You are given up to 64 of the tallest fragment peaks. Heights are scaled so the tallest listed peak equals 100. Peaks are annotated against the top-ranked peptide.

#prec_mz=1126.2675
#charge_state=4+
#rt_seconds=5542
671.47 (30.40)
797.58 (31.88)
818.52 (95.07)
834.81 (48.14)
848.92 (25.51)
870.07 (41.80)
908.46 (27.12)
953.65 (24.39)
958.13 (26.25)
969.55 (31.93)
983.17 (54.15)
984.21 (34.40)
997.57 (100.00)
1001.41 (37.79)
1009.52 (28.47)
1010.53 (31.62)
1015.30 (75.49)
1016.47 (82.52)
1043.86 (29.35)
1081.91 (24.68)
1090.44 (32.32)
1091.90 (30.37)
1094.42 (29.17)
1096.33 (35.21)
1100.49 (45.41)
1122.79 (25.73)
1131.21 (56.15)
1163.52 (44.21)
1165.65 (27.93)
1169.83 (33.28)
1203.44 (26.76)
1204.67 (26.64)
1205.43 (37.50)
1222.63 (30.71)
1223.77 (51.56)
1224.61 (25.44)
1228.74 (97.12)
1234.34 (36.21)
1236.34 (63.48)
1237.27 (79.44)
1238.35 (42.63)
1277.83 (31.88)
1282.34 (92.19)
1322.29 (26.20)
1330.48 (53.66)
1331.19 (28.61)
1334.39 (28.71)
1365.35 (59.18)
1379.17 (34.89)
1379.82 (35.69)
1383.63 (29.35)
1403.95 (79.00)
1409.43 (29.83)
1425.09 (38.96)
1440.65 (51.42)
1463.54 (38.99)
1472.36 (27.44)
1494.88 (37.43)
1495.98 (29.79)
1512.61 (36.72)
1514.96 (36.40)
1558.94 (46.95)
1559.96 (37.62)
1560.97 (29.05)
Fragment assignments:
y8: 908.46
y9: 1009.52
y11: 1223.77
y12: 1383.63
y13: 1512.61
y23^2+: 1330.48
b6: 671.47
b7: 818.52
b9: 1043.86
b14: 1558.94
b15^2+: 848.92
b17^2+: 1015.30
b21^2+: 1236.34
b30^3+: 1165.65
b37^3+: 1409.43
y20-H2O^2+: 1122.79
y11 13C: 1224.61
b14 13C: 1559.96
Possible peptides:
1. RDTANLFPQTSLTLHM[+15.9949]WPDTEGTFN[+0.9840]VEC[+57.0215]LTTDHYTGGMK, uncertain
2. RDTANLFPQTSLTLHM[+15.9949]WPDTEGTFNVEC[+57.0215]LTTDHYTGGMK isolated at M+1, outside chance

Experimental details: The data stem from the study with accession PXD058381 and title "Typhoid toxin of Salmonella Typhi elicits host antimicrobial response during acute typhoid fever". Biological source: Homo sapiens. Sample details: material: blood plasma, immunodepleted of 14 abundant proteins. Protease: trypsin. Acquired on LTQ Orbitrap Elite with CID. The fragment scans are low resolution (about ±0.5 m/z).